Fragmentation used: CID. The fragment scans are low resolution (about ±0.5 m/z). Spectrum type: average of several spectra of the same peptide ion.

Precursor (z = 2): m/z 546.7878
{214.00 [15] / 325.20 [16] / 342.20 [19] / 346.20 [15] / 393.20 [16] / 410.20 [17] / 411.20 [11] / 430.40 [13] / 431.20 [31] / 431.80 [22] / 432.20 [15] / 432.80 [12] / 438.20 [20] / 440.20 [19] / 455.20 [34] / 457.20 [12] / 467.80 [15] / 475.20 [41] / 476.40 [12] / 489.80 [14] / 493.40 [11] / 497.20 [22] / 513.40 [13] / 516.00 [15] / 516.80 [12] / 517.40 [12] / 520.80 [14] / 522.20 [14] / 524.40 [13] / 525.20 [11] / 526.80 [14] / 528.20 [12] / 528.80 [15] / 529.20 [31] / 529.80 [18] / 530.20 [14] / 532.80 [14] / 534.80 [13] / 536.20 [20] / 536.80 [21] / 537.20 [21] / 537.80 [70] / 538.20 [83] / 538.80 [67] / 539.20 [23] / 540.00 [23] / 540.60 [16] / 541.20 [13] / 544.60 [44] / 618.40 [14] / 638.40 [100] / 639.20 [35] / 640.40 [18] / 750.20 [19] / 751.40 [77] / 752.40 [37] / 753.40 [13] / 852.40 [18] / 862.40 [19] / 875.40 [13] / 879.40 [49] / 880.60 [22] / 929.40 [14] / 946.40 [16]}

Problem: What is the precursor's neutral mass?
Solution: The neutral mass is 1091.561 Da, from (m/z − 1.00728) × 2.

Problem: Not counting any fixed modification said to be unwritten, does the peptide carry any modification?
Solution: Negative.

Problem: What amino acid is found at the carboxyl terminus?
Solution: The residue is lysine (K).

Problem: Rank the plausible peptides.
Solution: VNQLYEQAK 99%

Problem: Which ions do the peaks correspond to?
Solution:
| m/z | ion |
|---|---|
| 214.00 | b2 |
| 325.20 | b3-NH3 |
| 342.20 | b3 |
| 346.20 | y3 |
| 438.20 | b4-NH3 |
| 440.20 | y7^2+ |
| 455.20 | b4 |
| 457.20 | y4-H2O |
| 475.20 | y4 |
| 476.40 | y4 iso1 |
| 497.20 | y8^2+ |
| 538.20 | prec-H2O^2+ |
| 618.40 | b5 |
| 638.40 | y5 |
| 751.40 | y6 |
| 752.40 | y6 iso1 |
| 862.40 | y7-NH3 |
| 875.40 | b7 |
| 879.40 | y7 |
| 880.60 | y7 iso1 |
| 929.40 | b8-NH3 |
| 946.40 | b8 |

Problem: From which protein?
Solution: Fermitin family homolog 2 (fermt2, F1Q8X5), residues 289 to 297.

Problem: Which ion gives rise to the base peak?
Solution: That peak, m/z 638.40, is y5: the last 5 residues (YEQAK), charge 1+.

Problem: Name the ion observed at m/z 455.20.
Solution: What appears at m/z 455.20 is b4, namely the first 4 residues (VNQL), charge 1+.

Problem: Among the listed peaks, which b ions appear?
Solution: b2, b3, b4, b5, b7 and b8.